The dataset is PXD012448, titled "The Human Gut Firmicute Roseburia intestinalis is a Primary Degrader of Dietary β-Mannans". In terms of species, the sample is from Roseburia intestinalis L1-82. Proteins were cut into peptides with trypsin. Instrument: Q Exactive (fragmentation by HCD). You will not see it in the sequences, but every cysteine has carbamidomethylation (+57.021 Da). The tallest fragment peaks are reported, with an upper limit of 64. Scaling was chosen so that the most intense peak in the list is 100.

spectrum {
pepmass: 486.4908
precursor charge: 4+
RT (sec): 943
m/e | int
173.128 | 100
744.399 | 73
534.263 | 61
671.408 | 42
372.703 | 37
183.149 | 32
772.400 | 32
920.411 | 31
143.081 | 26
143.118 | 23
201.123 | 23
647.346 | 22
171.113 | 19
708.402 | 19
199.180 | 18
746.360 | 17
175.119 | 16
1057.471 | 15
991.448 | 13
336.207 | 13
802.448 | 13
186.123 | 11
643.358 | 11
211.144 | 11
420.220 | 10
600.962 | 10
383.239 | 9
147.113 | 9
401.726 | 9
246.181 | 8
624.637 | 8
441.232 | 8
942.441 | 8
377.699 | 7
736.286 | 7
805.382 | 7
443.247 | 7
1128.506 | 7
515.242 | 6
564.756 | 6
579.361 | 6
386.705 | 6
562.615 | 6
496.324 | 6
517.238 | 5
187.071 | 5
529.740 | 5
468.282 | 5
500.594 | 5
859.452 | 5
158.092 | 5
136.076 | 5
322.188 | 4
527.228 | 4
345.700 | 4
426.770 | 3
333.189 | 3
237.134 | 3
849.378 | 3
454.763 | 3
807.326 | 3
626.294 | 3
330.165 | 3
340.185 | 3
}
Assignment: AADGEYRDIAHPINSGTR, probability 0.99
Mods: none
Chemical formula: C81H127N27O29
Monoisotopic mass: 1941.9293 Da
Precursor mass error: +2.5 ppm
Intensity explained: 35%
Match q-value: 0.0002
Source protein: Putative septation protein SpoVG (spoVG_5, C7G8C5)
Taxon: Roseburia intestinalis
Observed mass: 1941.934 Da
Residues the ladder does not order: G4-E5, Y6-I9, G16-T17
Interpreted peaks: 744.40 is y7 | 534.26 is y5 | 372.70 is y7^2 | 143.08 is b2 | 647.35 is y6 | 175.12 is y1 | 991.45 is b9 | 420.22 is y4 | 600.96 is y16^3 | 624.64 is y17^3 | 441.23 is y8^2 | 562.62 is y15^3 | 517.24 is y5-NH3 | 500.59 is y13^3 | 158.09 is y1-NH3 | 136.08 is imm(Y) | 322.19 is internal IAH | 333.19 is y3